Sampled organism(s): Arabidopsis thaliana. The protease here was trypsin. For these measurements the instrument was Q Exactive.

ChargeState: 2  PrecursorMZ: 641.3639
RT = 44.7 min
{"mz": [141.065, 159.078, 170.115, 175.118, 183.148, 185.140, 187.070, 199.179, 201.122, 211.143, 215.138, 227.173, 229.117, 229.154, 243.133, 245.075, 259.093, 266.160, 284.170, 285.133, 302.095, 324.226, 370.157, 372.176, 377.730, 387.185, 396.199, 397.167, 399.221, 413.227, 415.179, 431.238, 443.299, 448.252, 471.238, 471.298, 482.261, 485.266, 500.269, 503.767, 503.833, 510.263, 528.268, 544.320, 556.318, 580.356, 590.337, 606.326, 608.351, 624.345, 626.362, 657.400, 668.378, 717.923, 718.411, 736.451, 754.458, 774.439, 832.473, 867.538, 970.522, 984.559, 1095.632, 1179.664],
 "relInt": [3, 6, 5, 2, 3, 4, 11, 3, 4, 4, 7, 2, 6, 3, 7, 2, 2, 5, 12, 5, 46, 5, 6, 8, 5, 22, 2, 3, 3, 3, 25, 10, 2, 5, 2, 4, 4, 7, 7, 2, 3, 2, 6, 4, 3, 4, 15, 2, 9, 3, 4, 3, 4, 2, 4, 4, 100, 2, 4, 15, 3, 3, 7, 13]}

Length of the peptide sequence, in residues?
11 residues.

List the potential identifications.
#1 GEDLIPLIFHK (prob. 0.99)

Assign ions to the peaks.
a2	159.078
internal IP-CO	183.148
b2	187.070
internal LI-CO	199.179
internal DL-CO	201.122
internal IP	211.143
internal LI	227.173
internal DL	229.117
internal ED	245.075
y2-H2O	266.160
y2	284.170
internal FH	285.133
b3	302.095
internal LIP	324.226
y6^2	377.730
a4	387.185
b4-H2O	397.167
y3-H2O	413.227
b4	415.179
y3	431.238
internal EDLI	471.238
a5	500.269
b5	528.268
y4	544.320
internal PLIFH	608.351
y5	657.400
y6	754.458
y7	867.538
y9	1095.632

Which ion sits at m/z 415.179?
m/z 415.179 is b4: the first 4 residues (GEDL), charge 1+.

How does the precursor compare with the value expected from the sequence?
Error in ppm: +0.3 (calculated m/z 641.3637).

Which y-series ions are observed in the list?
y2, y3, y4, y5, y6, y7 and y9.

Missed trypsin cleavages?
None present.